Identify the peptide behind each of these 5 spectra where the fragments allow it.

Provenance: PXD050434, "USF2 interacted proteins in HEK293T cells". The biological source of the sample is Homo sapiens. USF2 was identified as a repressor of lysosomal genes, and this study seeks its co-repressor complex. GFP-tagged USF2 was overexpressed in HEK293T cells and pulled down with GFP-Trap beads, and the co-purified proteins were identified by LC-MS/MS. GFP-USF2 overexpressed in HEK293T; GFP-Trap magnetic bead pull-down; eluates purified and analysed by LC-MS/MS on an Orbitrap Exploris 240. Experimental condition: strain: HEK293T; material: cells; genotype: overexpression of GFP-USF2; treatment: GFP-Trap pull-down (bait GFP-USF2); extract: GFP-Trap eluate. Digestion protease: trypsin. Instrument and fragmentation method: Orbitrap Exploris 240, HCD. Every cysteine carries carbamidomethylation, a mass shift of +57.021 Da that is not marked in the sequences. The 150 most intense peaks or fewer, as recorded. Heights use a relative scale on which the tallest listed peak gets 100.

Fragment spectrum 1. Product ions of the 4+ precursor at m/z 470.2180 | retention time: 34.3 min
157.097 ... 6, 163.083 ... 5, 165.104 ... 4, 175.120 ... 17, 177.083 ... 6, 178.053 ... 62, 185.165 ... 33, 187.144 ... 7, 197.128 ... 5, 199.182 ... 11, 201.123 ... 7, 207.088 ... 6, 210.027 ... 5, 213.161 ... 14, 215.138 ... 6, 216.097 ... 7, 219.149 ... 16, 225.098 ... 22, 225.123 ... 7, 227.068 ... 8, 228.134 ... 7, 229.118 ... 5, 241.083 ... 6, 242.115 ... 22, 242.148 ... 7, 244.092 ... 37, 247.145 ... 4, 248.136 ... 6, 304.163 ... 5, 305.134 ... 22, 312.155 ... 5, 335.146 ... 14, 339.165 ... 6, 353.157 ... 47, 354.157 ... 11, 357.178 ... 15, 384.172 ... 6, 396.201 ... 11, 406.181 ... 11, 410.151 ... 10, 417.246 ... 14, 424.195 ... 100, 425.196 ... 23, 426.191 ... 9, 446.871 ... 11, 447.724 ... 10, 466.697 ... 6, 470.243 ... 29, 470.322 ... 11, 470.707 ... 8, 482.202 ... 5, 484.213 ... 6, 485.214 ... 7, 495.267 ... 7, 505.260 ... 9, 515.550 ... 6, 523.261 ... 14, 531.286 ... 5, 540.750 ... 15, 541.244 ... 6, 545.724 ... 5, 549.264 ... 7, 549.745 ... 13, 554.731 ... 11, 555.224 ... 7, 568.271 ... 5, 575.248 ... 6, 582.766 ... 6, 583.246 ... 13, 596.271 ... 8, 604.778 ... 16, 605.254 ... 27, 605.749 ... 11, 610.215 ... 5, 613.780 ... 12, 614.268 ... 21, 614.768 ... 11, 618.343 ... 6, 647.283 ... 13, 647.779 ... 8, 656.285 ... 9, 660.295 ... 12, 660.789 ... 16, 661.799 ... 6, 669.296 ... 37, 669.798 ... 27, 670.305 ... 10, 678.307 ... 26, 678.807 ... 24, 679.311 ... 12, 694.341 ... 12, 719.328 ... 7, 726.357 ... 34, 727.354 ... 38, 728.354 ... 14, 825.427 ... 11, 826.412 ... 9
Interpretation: HSQAVEELAEQLEQTK + a calcium ion in place of two protons (+37.947 Da) (site open), probability 90%
Source protein: Myosin-9 (MYH9, P35579)
Labelled peaks: b4 = 424.195 | b3 = 353.157 | y11-18^2 = 669.296 | y11-18^2 M+1 = 669.798 | y11^2 = 678.307 | y11^2 M+1 = 678.807 | b4 M+1 = 425.196 | b2 = 225.098 | y10-18^2 = 604.778 | b5 = 523.261 | b3-18 = 335.146 | y10^2 = 613.780 | y11^2 M+2 = 679.311 | b4-18 = 406.181 | b3 M+1 = 354.157 | a4 = 396.201 | y11-18^2 M+2 = 670.305 | b7^2 = 410.151 | y4 = 505.260 | a5 = 495.267 | y12-17^2 = 719.328 | b8^2 = 466.697 | y5 = 618.343 | b3^2 = 177.083 | b2-18 = 207.088

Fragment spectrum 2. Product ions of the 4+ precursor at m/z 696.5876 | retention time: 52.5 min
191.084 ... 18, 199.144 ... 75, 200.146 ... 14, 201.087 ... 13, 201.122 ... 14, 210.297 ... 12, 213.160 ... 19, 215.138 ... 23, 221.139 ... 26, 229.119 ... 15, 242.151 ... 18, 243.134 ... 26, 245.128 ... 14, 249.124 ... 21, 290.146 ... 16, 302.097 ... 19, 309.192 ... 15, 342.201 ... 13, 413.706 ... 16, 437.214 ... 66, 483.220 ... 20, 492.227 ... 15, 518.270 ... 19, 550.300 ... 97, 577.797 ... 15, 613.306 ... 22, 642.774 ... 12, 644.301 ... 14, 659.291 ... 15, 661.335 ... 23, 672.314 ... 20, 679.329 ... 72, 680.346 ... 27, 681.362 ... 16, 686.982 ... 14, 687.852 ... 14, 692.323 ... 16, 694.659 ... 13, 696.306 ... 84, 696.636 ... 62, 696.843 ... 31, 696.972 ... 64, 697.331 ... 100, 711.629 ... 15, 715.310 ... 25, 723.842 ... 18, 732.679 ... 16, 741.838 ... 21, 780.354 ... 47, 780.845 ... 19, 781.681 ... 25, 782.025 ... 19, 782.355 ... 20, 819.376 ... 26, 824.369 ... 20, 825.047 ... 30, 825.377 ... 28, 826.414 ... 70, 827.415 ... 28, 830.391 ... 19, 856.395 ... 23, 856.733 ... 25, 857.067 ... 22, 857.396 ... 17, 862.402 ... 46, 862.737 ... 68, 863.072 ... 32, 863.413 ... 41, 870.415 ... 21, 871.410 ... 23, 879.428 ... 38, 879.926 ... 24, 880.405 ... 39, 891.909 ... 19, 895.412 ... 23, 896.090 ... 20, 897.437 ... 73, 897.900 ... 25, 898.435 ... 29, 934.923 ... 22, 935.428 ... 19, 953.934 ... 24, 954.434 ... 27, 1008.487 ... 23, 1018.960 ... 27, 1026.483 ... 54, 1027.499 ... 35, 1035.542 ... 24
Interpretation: VVIEFNKDQLEEFKEAFELFDR + a calcium ion in place of two protons (+37.947 Da) (site open), probability 90%
Source protein: Myosin light chain 6B (MYL6B, P14649)
Labelled peaks: y4 = 550.300 | b2 = 199.144 | y7 = 897.437 | y5 = 679.329 | y6 = 826.414 | y20^3 M+1 = 862.737 | y3 = 437.214 | y8 = 1026.483 | y20^3 = 862.402 | y20^3 M+3 = 863.413 | y7-17 = 880.405 | b14^2 = 879.428 | y20^3 M+2 = 863.072 | y7 M+1 = 898.435 | y6 M+1 = 827.415 | IE internal = 243.134 | y18^3 = 781.681 | b14^2 M+1 = 879.926 | IE-28 internal = 215.138 | y5-18 = 661.335 | y21^3 = 895.412 | y8-18 = 1008.487 | b15-18^2 = 934.923 | b21^3 = 870.415 | b12^2 = 741.838 | b8-18^2 = 483.220 | VI internal = 213.160 | b15-18^2 M+1 = 935.428 | QL internal = 242.151 | y17^3 = 732.679 | y6^2 = 413.706 | prec-17^4 = 692.323 | y2 = 290.146 | b8^2 = 492.227 | y9^2 = 577.797 | b2 M+1 = 200.146 | VIE internal = 342.201 | y16^3 = 694.659 | EA internal = 201.087

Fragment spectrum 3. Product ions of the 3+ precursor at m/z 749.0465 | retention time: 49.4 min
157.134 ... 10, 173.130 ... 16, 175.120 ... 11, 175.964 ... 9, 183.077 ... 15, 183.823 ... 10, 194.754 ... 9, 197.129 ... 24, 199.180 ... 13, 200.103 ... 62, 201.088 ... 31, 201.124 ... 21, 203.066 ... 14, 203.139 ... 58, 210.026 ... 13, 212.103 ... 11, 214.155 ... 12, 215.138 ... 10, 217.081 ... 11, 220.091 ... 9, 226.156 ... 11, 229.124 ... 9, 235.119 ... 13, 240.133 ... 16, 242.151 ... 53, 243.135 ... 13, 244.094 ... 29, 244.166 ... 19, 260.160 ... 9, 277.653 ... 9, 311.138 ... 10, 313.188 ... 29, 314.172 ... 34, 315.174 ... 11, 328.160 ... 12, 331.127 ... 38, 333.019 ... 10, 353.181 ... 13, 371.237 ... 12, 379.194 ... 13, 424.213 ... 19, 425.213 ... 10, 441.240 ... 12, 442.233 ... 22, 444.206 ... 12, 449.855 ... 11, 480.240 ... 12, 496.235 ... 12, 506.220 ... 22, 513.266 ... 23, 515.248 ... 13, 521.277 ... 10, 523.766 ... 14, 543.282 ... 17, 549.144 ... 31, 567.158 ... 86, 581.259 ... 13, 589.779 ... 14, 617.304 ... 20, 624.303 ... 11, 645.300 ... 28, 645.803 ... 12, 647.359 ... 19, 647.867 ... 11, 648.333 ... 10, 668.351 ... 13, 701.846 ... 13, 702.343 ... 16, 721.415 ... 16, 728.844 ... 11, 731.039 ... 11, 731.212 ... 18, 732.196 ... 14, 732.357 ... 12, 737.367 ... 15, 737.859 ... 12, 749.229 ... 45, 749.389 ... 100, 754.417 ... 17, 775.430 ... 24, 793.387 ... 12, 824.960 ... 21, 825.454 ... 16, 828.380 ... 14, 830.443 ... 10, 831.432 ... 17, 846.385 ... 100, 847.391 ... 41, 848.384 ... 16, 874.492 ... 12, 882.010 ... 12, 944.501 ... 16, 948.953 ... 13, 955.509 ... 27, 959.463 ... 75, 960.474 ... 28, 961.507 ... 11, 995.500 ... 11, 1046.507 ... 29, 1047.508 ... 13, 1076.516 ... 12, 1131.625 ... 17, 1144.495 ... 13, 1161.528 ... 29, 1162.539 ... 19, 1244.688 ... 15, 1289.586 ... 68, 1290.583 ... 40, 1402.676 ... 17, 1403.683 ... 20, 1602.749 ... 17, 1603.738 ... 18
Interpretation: KLEGDSTDLSDQIAELQAQIA, probability 99%
Modified residues: none
Mass error: +2.5 ppm
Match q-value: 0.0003
Source protein: Myosin-9 (MYH9, P35579)
Peptide ends: one end was not made by the enzyme
Labelled peaks: b8 = 846.385 | b9 = 959.463 | b12 = 1289.586 | y2 = 203.139 | b8 M+1 = 847.391 | b12 M+1 = 1290.583 | SDQ internal = 331.127 | y3-17 = 314.172 | b11 = 1161.528 | b10 = 1046.507 | y3-18 = 313.188 | b9 M+1 = 960.474 | b12^2 = 645.300 | y5-17 = 513.266 | QIAE internal = 442.233 | b13 M+1 = 1403.683 | b11 M+1 = 1162.539 | b15 M+1 = 1603.738 | b13 = 1402.676 | b15 = 1602.749 | b5 = 543.282 | y7-18 = 754.417 | b13^2 M+1 = 702.343 | b14^2 = 737.367 | b8-18 = 828.380 | b13^2 = 701.846 | b18-18^2 = 948.953 | b10-17^2 = 515.248 | b11-17 = 1144.495 | b10 M+1 = 1047.508 | b11^2 = 581.259 | b9^2 = 480.240 | b12^2 M+1 = 645.803 | b3 = 371.237 | QAQ internal = 328.160 | b14-17^2 = 728.844 | y3-17 M+1 = 315.174

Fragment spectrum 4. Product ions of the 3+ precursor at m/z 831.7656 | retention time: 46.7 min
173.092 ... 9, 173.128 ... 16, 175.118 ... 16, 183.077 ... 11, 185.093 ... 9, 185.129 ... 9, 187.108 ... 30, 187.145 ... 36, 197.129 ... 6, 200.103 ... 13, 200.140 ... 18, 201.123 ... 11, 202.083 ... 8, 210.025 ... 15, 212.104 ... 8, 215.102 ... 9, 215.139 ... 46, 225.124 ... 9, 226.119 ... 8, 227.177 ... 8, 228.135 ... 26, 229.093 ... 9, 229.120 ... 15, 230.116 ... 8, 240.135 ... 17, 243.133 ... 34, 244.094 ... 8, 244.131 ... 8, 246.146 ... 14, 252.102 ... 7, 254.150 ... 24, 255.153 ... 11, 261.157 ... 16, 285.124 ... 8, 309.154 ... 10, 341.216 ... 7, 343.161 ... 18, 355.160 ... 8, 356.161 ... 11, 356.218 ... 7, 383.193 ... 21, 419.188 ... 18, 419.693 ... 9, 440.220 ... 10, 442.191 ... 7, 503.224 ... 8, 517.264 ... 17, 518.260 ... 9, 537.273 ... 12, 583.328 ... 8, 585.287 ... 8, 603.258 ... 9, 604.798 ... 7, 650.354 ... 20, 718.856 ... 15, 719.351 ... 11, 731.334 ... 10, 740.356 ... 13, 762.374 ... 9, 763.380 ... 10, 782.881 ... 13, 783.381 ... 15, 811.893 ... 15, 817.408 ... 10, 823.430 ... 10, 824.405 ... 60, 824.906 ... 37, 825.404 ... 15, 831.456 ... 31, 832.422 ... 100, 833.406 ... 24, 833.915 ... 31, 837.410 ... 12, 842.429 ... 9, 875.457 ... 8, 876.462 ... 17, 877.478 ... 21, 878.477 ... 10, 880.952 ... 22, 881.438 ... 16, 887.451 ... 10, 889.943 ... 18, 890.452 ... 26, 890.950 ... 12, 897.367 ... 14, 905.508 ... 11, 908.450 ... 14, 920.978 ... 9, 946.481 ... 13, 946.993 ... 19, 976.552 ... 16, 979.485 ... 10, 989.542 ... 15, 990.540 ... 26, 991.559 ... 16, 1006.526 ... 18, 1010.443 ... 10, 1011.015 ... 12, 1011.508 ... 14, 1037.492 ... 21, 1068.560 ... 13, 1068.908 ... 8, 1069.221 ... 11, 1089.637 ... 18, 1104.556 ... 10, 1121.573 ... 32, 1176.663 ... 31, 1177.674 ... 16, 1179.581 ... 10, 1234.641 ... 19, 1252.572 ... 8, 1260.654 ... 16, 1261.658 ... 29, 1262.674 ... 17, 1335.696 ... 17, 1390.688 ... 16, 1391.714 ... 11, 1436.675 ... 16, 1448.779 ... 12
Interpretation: KEENVEIHQTLDQTLLELNNL, probability 90%
Modified residues: none
Mass error: -0.4 ppm
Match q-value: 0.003
Peptide ends: one end was not made by the enzyme
Labelled peaks: b7-18 = 824.405 | b14^2 M+1 = 833.915 | b15^2 M+1 = 890.452 | y2-18 = 228.135 | b14^2 = 833.406 | b15-18^2 = 880.952 | y3-17 = 343.161 | b15^2 = 889.943 | b2-18 = 240.135 | b12 = 1436.675 | b15-17^2 = 881.438 | b12^2 = 718.856 | b7-18 M+1 = 825.404 | b13^2 M+1 = 783.381 | y2-17 = 229.120 | b17^2 M+1 = 1011.508 | y2 = 246.146 | b13^2 = 782.881 | b16^2 = 946.481 | b15^2 M+2 = 890.950 | b17^2 = 1011.015 | b12^2 M+1 = 719.351 | b8 = 979.485 | b3-18^2 = 185.093 | b7 = 842.429 | y5-17 = 585.287 | b10^2 = 604.798

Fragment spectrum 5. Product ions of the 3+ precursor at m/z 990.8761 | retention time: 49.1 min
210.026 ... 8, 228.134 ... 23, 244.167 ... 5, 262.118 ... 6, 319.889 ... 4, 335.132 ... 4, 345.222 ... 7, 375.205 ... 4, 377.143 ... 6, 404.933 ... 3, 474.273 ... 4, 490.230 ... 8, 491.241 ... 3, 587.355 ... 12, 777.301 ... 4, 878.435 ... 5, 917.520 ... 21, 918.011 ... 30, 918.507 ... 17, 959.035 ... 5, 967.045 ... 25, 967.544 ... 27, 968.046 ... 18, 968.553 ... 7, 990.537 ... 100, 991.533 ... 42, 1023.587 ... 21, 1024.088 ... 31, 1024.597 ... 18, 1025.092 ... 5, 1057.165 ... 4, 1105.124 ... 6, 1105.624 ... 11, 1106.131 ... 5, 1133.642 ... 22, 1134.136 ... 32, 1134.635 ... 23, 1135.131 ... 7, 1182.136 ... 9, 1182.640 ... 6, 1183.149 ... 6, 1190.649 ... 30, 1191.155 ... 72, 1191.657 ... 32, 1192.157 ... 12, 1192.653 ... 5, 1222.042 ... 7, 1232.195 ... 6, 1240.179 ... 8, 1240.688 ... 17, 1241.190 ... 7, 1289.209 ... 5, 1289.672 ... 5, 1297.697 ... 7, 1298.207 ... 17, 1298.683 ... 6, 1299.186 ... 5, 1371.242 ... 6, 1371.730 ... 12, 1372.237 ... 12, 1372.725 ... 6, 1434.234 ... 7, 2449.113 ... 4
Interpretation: INFDVNGYIVGANIETYLLEKSRAIR via the M+2 peak, probability 55%; INFDVN(deam)GYIVGANIETYLLEKSRAIR via the M+1 peak, probability 35%
Source protein: Myosin-9 (MYH9, P35579)
Labelled peaks (top candidate): y21^2 M+1 = 1191.155 | y20^2 M+1 = 1134.136 | y21^2 M+2 = 1191.657 | y18^2 M+1 = 1024.088 | y21^2 = 1190.649 | y17^2 M+1 = 967.544 | y17^2 = 967.045 | y20^2 M+2 = 1134.635 | b2 = 228.134 | y20^2 = 1133.642 | y18^2 = 1023.587 | y16^2 = 917.520 | y17^2 M+2 = 968.046 | y18^2 M+2 = 1024.597 | y22^2 M+1 = 1240.688 | y23^2 M+1 = 1298.207 | y21^2 M+3 = 1192.157 | y19^2 M+1 = 1105.624 | y21-17^2 = 1182.136 | y22^2 = 1240.179 | b4 = 490.230 | y22^2 M+2 = 1241.190 | y20^2 M+3 = 1135.131 | y23^2 = 1297.697 | y17^2 M+3 = 968.553 | y19^2 = 1105.124 | NFD internal = 377.143 | y21-17^2 M+1 = 1182.640 | y24^2 = 1371.242 | y21-17^2 M+2 = 1183.149 | y23-17^2 = 1289.209 | y19^2 M+2 = 1106.131 | y18^2 M+3 = 1025.092 | b3 = 375.205